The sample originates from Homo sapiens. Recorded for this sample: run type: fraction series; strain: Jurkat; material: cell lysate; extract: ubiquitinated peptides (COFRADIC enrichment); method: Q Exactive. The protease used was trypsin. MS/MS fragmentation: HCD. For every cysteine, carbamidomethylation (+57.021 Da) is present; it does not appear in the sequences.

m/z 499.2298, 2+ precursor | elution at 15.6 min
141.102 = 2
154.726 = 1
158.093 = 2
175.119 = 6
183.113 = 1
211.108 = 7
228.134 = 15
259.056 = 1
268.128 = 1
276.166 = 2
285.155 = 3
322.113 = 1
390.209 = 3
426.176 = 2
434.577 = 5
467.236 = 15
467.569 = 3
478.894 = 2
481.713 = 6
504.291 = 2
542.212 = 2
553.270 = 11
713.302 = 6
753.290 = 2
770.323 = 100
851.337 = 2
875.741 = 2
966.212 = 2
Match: (ac)-GKGCYNTR (prob. 99%)
Mods: acetylation on the N-terminus
Chemical formula: C40H64N14O14S
Monoisotopic mass: 996.4447 Da
Matched intensity: 76%
From protein: ATP-dependent RNA helicase DDX1 (DDX1, Q92499)
Position in protein: 635-642
Residues the ladder does not order: G1-K2
Fragment annotation: [(158.093, "y1-NH3"), (175.119, "y1"), (211.108, "b2-NH3"), (228.134, "b2"), (268.128, "b3-NH3"), (276.166, "y2"), (285.155, "b3"), (390.209, "y3"), (553.270, "y4"), (713.302, "y5"), (753.290, "y6-NH3"), (770.323, "y6")]